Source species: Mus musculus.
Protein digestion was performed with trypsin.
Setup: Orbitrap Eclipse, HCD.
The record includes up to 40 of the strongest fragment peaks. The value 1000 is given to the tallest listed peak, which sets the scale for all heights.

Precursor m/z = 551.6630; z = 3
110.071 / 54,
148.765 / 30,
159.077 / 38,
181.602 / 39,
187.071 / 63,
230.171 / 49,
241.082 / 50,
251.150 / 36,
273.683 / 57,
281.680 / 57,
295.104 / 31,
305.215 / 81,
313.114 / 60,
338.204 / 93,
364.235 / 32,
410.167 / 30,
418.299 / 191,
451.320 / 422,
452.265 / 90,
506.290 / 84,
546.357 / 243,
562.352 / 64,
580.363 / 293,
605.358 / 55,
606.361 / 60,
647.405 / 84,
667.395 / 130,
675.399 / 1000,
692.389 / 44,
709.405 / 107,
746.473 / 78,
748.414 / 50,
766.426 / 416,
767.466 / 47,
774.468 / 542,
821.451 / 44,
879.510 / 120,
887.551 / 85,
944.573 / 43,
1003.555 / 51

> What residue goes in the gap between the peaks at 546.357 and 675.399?
With a residue mass of 129.043, glutamate (E) matches the gap of 129.042.

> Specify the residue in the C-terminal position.
K, lysine.

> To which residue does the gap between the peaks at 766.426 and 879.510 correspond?
For a gap of 113.084, the match is leucine or isoleucine (L/I), with residue mass 113.084.

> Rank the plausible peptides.
1. [TMTpro]-LQEVLGEEK[TMTpro] [confident]

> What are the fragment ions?
int(GE-CO) 159.077
int(GE) 187.071
y2-H2O++ 281.680
cleaved tag 305.215
b1 418.299
y1 451.320
b2 546.357
y2-H2O 562.352
y2 580.363
a3 647.405
b3 675.399
y3 709.405
a4 746.473
y4-H2O 748.414
y4 766.426
b4 774.468
y5 879.510
b5 887.551
b6 944.573